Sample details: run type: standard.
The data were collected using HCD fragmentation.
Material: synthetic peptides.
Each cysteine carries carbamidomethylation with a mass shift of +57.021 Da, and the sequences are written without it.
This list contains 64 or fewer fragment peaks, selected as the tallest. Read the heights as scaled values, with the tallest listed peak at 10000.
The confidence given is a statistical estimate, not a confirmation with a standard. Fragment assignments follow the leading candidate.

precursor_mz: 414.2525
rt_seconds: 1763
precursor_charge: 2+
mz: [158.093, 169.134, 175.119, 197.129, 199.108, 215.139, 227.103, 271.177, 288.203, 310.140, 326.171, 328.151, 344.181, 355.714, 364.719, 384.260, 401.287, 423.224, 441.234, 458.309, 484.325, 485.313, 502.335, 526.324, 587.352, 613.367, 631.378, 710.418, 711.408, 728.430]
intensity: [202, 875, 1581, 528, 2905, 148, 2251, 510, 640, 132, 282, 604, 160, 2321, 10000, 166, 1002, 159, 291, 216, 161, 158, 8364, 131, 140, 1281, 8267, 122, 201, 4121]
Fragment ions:
175.119  y1
288.203  y2
401.287  y3
502.335  y4
631.378  y5
728.430  y6
364.719  y6++
197.129  b2
326.171  b3
158.093  y1-NH3
271.177  y2-NH3
384.260  y3-NH3
484.325  y4-H2O
485.313  y4-NH3
613.367  y5-H2O
710.418  y6-H2O
711.408  y6-NH3
355.714  y6-H2O++
169.134  a2
199.108  PE-CO internal
215.139  TL internal
227.103  PE internal
310.140  PET-H2O internal
328.151  PET internal
344.181  ETL internal
441.234  PETL internal
What it could be:
- VPETLLR (0.99)
Modified residues: none
Elemental formula: C37H66N10O11
Calculated mass: 826.4913 Da
Bonds covered: 6 of 6
Observed mass: 826.490 Da
Residues the ladder does not order: none